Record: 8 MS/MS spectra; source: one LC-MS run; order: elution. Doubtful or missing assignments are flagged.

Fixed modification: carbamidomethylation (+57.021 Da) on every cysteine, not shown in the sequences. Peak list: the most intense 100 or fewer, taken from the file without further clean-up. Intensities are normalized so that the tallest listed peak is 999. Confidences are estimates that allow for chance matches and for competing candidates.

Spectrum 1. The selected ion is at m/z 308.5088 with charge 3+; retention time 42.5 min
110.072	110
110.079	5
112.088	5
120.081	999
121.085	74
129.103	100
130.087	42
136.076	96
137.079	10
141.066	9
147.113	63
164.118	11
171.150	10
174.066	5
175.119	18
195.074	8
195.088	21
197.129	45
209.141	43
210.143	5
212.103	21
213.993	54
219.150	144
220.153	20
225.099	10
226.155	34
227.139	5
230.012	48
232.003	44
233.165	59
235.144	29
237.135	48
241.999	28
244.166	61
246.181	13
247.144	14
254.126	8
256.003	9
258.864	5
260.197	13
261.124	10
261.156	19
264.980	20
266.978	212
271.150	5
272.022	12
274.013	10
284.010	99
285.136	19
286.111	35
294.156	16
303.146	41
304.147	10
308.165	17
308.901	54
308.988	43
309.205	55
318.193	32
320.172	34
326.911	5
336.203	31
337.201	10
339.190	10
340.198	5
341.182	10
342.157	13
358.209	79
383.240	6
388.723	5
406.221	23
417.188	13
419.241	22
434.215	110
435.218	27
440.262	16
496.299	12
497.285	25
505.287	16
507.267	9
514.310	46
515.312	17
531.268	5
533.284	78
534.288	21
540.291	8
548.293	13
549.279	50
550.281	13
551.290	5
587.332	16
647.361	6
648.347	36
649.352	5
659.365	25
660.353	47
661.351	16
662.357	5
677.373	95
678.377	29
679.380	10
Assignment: FVYRNPK - 99%
Theoretical neutral mass: 922.5025 Da
Marked peaks:
  112.088 imm(R-NH3)
  120.081 imm(F)
  121.085 imm(F) 13C
  129.103 y1-H2O+
  130.087 y1-NH3+
  136.076 imm(Y)
  137.079 imm(Y) 13C
  147.113 y1+
  212.103 int NP
  219.150 a2+
  220.153 a2+ 13C
  226.155 y2-H2O+
  227.139 y2-NH3+
  244.166 y2+
  247.144 b2+
  271.150 int RN
  320.172 int YR
  339.190 y5++
  340.198 y3-H2O+
  341.182 y3-NH3+
  358.209 y3+
  388.723 y6++
  419.241 int VYR
  434.215 int YRN
  435.218 int YRN 13C
  496.299 y4-H2O+
  497.285 y4-NH3+
  514.310 y4+
  515.312 y4+ 13C
  531.268 int YRNP
  533.284 int VYRN
  534.288 int VYRN 13C
  548.293 b4-H2O+
  549.279 b4-NH3+
  550.281 b4-NH3+ 13C
  660.353 y5-NH3+
  661.351 y5-NH3+ 13C
  662.357 y5-NH3+ 13C2
  677.373 y5+
  678.377 y5+ 13C
  679.380 y5+ 13C2

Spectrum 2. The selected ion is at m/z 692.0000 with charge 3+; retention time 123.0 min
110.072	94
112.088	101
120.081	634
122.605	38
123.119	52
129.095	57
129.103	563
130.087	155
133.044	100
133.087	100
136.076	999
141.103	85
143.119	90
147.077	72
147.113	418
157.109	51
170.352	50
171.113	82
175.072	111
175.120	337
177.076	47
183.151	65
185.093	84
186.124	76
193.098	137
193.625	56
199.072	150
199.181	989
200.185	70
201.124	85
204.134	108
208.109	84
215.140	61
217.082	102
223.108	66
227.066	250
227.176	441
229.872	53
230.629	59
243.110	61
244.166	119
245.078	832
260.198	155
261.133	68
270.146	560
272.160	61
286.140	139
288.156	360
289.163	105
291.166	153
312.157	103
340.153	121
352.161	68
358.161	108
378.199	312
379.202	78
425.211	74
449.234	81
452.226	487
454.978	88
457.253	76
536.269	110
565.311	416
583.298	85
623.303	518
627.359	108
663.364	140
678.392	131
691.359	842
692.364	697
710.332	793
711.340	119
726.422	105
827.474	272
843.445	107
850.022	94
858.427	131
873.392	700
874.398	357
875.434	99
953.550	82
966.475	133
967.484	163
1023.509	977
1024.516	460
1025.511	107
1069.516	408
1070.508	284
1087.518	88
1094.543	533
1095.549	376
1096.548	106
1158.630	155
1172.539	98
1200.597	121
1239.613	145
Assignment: EDLFGRPSQGLYSSSASSGK via the M+1 peak - 90%
Theoretical neutral mass: 2071.9811 Da
Marked peaks:
  112.088 imm(R-NH3)
  120.081 imm(F)
  129.103 y1-H2O+
  130.087 y1-NH3+
  136.076 imm(Y)
  143.119 int GL-CO
  147.077 int SS-CO
  147.113 y1+
  171.113 int GL
  175.072 int SS
  185.093 int PS
  186.124 y2-H2O+
  204.134 y2+
  217.082 a2+
  227.066 b2-H2O+
  245.078 b2+
  291.166 y3+
  312.157 y7++
  340.153 b3-H2O+
  358.161 b3+
  378.199 y4+
  379.202 y4+ 13C
  449.234 y5+
  536.269 y6+
  623.303 y7+
  710.332 y8+
  711.340 y8+ 13C
  858.427 y17++
  873.392 y9+
  874.398 y9+ 13C
  1069.516 b10-H2O+
  1087.518 b10+
  1200.597 b11+

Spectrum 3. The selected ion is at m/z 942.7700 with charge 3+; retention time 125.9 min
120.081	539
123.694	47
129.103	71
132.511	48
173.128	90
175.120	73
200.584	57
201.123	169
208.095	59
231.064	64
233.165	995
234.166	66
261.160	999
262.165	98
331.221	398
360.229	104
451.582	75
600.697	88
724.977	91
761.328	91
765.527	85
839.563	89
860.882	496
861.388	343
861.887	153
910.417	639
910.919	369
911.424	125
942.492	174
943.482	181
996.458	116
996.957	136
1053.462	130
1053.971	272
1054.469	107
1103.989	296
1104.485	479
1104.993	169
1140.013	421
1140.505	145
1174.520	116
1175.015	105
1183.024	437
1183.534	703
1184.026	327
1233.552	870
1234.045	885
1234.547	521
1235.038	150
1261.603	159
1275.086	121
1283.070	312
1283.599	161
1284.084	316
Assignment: FLVTSATNGDVPCSDTTGIQEDADRR via the M+1 peak - 75%; FLVTSATN[+0.9840]GDVPCSDTTGIQEDADRR - 15%
The extra dalton could be deamidation or an isotope peak.
Marked peaks, assuming the first:
  120.081 imm(F)
  173.128 int VT-CO
  175.120 y1+
  201.123 int VT
  233.165 a2+
  234.166 a2+ 13C
  261.160 b2+
  262.165 b2+ 13C
  331.221 y2+
  360.229 b3+
  860.882 y15++
  861.388 y15++ 13C
  861.887 y15++ 13C2
  910.417 y16++
  910.919 y16++ 13C
  911.424 y16++ 13C2
  1053.462 y19++
  1053.971 y19++ 13C
  1054.469 y19++ 13C2
  1103.989 y20++
  1104.485 y20++ 13C
  1104.993 y20++ 13C2
  1174.520 y22-NH3++
  1175.015 y22-NH3++ 13C
  1183.024 y22++
  1183.534 y22++ 13C
  1184.026 y22++ 13C2
  1233.552 y23++
  1234.045 y23++ 13C
  1234.547 y23++ 13C2
  1235.038 y23++ 13C3
  1261.603 y11+
  1283.070 y24++

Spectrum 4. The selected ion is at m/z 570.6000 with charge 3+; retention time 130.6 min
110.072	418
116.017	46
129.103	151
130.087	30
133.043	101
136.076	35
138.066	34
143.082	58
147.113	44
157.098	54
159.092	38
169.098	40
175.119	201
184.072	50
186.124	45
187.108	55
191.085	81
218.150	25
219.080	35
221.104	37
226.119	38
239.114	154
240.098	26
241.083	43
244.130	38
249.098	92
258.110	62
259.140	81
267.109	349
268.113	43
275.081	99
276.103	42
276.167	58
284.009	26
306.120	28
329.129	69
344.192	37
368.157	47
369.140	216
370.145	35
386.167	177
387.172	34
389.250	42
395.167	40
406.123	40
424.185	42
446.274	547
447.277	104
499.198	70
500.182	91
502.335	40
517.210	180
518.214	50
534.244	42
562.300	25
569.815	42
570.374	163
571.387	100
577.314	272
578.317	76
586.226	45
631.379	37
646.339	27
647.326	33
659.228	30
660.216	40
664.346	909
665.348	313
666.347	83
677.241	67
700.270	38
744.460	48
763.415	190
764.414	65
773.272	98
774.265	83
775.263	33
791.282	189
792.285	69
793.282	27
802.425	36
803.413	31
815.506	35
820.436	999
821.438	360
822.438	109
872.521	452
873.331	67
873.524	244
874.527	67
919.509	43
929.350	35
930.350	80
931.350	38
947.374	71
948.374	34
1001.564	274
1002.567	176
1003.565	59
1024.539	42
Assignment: QEQMCNVGVSMGLTR - 99%
Theoretical neutral mass: 1708.7695 Da
Marked peaks:
  129.103 int VG-CO
  133.043 imm(C(cam))
  157.098 int VG
  169.098 int VS-H2O
  175.119 y1+
  186.124 y3-H2O++
  187.108 int VS
  191.085 int SM-CO
  219.080 int SM
  226.119 int GVS-H2O
  240.098 b2-H2O+
  241.083 b2-NH3+
  244.130 int GVS
  258.110 b2+
  259.140 y2-NH3+
  275.081 int CN
  276.103 int SMG
  276.167 y2+
  368.157 b3-H2O+
  369.140 b3-NH3+
  370.145 b3-NH3+ 13C
  386.167 b3+
  387.172 b3+ 13C
  389.250 y3+
  406.123 int MCN
  446.274 y4+
  447.277 y4+ 13C
  499.198 b4-H2O+
  500.182 b4-NH3+
  517.210 b4+
  518.214 b4+ 13C
  577.314 y5+
  578.317 y5+ 13C
  646.339 y6-H2O+
  647.326 y6-NH3+
  659.228 b5-H2O+
  660.216 b5-NH3+
  664.346 y6+
  665.348 y6+ 13C
  666.347 y6+ 13C2
  677.241 b5+
  763.415 y7+
  764.414 y7+ 13C
  773.272 b6-H2O+
  791.282 b6+
  792.285 b6+ 13C
  793.282 b6+ 13C2
  802.425 y8-H2O+
  803.413 y8-NH3+
  820.436 y8+
  821.438 y8+ 13C
  822.438 y8+ 13C2
  873.331 b7-NH3+
  919.509 y9+
  930.350 b8-NH3+
  931.350 b8-NH3+ 13C
  947.374 b8+
  948.374 b8+ 13C

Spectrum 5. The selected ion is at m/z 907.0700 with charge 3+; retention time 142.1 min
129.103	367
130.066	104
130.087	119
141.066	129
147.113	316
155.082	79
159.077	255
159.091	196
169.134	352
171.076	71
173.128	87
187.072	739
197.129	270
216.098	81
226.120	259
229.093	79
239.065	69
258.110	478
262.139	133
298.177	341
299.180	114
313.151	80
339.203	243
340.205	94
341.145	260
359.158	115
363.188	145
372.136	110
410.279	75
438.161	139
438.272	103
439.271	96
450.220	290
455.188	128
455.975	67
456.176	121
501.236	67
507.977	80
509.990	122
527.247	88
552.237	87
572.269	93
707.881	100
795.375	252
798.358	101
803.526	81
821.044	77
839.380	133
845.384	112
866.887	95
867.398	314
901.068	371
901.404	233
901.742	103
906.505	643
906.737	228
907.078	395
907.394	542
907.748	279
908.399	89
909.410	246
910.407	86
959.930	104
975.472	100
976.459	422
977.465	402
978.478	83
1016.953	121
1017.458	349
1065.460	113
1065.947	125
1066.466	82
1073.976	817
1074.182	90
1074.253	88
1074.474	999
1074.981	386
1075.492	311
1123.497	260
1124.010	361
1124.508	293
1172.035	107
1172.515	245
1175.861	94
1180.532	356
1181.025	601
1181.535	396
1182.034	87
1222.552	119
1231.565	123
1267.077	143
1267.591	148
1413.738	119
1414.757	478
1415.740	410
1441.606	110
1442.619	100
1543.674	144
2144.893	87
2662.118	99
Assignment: ADATNVNNWHWTERDASNWSTDK via the M+1 peak - 90%
Theoretical neutral mass: 2717.1855 Da
Marked peaks:
  129.103 y1-H2O+
  130.087 y1-NH3+
  147.113 y1+
  159.077 a2+
  159.091 imm(W)
  187.072 b2+
  216.098 int TN
  229.093 int NN
  258.110 b3+
  262.139 y2+
  341.145 b4-H2O+
  359.158 b4+
  363.188 y3+
  450.220 y4+
  455.188 b5-H2O+
  456.176 b5-NH3+
  552.237 int NNWH
  572.269 b6+
  798.358 y13++
  821.044 y20+++
  839.380 b14-H2O++
  866.887 y14++
  901.068 precursor-NH3+++
  901.404 precursor-NH3+++ 13C
  901.742 precursor-NH3+++ 13C2
  906.737 precursor+++
  907.078 precursor+++ 13C
  959.930 y15++
  1016.953 y16++
  1017.458 y16++ 13C
  1065.460 y17-NH3++
  1073.976 y17++
  1074.474 y17++ 13C
  1074.981 y17++ 13C2
  1075.492 y17++ 13C3
  1123.497 b10+
  1124.508 b10+ 13C
  1180.532 y19++
  1181.025 y19++ 13C
  1181.535 y19++ 13C2
  1182.034 y19++ 13C3
  1222.552 y20-NH3++

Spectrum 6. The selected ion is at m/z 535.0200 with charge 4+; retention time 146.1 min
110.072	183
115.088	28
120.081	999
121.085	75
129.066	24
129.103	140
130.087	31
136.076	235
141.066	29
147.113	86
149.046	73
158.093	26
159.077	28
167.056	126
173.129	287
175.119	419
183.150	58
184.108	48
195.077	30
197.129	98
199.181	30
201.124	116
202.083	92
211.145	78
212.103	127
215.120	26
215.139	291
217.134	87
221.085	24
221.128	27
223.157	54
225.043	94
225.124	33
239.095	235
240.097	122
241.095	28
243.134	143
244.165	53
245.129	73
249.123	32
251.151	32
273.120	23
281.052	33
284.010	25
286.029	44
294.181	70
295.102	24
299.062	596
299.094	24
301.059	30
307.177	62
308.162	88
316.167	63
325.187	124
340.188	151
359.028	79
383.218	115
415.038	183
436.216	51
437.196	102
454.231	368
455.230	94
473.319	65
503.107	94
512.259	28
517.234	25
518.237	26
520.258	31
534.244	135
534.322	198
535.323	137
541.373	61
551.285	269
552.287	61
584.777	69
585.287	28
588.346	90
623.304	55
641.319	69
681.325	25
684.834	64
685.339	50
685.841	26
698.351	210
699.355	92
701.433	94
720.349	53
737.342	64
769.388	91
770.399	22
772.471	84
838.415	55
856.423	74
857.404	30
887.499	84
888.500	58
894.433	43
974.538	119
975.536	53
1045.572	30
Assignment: NPLEPFASLEQNREEAHR - 90%
Theoretical neutral mass: 2136.0348 Da
Marked peaks:
  110.072 imm(H)
  120.081 imm(F)
  121.085 imm(F) 13C
  141.066 int AS-H2O
  158.093 y1-NH3+
  159.077 int AS
  173.129 int SL-CO
  175.119 y1+
  183.150 int PL-CO
  184.108 a2+
  195.077 b2-NH3+
  201.124 int SL
  211.145 int PL
  212.103 b2+
  215.139 int LE-CO
  217.134 int PF-CO
  225.124 int LE-H2O
  243.134 int LE
  245.129 int PF
  307.177 b3-H2O+
  308.162 b3-NH3+
  316.167 int PFA
  325.187 b3+
  340.188 int PLE
  383.218 y3+
  436.216 b4-H2O+
  454.231 b4+
  512.259 y4+
  520.258 y8++
  551.285 b5+
  552.287 b5+ 13C
  584.777 y9++
  641.319 y10++
  681.325 b6-NH3+
  684.834 y11++
  685.339 y11++ 13C
  685.841 y11++ 13C2
  698.351 b6+
  699.355 b6+ 13C
  720.349 y12++
  769.388 b7+
  838.415 b8-H2O+
  856.423 b8+

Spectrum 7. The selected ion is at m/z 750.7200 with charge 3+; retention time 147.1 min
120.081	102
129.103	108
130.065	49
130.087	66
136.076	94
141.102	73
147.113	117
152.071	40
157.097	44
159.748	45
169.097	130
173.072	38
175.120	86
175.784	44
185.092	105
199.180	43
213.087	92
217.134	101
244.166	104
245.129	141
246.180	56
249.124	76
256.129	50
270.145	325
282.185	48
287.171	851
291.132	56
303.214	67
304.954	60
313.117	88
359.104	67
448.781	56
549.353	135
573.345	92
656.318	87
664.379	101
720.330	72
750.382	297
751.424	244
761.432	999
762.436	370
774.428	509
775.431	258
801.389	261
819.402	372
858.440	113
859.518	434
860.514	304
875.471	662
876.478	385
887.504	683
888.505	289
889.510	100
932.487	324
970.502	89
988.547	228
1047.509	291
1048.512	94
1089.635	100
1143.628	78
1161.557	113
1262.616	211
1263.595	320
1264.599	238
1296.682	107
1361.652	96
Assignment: EFGRTEVIDNTLNPDFVRK - 99%
Theoretical neutral mass: 2249.1440 Da
Marked peaks:
  120.081 imm(F)
  129.103 y1-H2O+
  130.087 y1-NH3+
  147.113 y1+
  185.092 int PD-CO
  213.087 int PD
  249.124 a2+
  303.214 y2+
  549.353 y4+
  664.379 y5+
  720.330 b6+
  761.432 y6+
  762.436 y6+ 13C
  801.389 b7-H2O+
  819.402 b7+
  858.440 y7-NH3+
  875.471 y7+
  876.478 y7+ 13C
  932.487 b8+
  988.547 y8+
  1047.509 b9+
  1048.512 b9+ 13C
  1161.557 b10+
  1262.616 b11+

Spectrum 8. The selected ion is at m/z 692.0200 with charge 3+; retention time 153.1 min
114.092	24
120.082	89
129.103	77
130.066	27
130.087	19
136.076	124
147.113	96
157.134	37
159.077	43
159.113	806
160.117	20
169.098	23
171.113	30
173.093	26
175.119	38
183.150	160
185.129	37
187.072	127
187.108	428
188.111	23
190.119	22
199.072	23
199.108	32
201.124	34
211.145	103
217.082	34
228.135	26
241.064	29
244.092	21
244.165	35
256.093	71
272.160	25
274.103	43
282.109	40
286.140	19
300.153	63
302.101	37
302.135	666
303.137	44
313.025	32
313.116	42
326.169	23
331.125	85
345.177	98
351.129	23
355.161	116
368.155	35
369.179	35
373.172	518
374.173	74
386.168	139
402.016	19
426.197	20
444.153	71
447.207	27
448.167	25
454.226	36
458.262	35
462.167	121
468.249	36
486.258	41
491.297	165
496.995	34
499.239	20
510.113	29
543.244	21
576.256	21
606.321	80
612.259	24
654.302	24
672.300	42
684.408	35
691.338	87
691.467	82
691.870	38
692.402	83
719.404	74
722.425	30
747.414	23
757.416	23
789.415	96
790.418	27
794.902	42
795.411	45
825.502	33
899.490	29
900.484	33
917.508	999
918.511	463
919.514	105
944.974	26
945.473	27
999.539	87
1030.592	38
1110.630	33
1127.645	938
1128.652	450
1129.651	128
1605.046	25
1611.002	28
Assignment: SVDAIGGESMPIPTIDTSRK - 99%
Theoretical neutral mass: 2073.0412 Da
Marked peaks:
  129.103 y1-H2O+
  130.087 y1-NH3+
  147.113 y1+
  157.134 int AI-CO
  159.077 int DA-CO
  159.113 a2+
  160.117 a2+ 13C
  169.098 b2-H2O+
  171.113 int IG
  183.150 int PI-CO
  185.129 int AI
  187.072 int DA
  187.108 b2+
  188.111 b2+ 13C
  199.072 int ES-H2O
  199.108 int PT
  211.145 int PI
  217.082 int ES
  228.135 int IGG
  244.092 int GGE
  256.093 int GES-H2O
  274.103 int GES
  286.140 int VDA
  300.153 int DAI
  302.135 b3+
  303.137 b3+ 13C
  331.125 int GGES
  345.177 a4+
  355.161 b4-H2O+
  373.172 b4+
  374.173 b4+ 13C
  458.262 a5+
  468.249 b5-H2O+
  486.258 b5+
  491.297 y4+
  606.321 y5+
  719.404 y6+
  794.902 y15++
  899.490 y8-H2O+
  900.484 y8-NH3+
  917.508 y8+
  918.511 y8+ 13C
  919.514 y8+ 13C2
  1030.592 y9+
  1127.645 y10+
  1128.652 y10+ 13C
  1129.651 y10+ 13C2

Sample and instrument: Taxonomy: Homo sapiens. HEK293T cell lysate digested and fractionated offline into 12 fractions; each fraction analysed by LC-MS/MS on a Q Exactive in duplicate (A/B). Recorded for this sample: strain: HEK293T; material: cells; method: Q Exactive, data-dependent MS/MS. Protease: trypsin. Fragment ions were generated by HCD.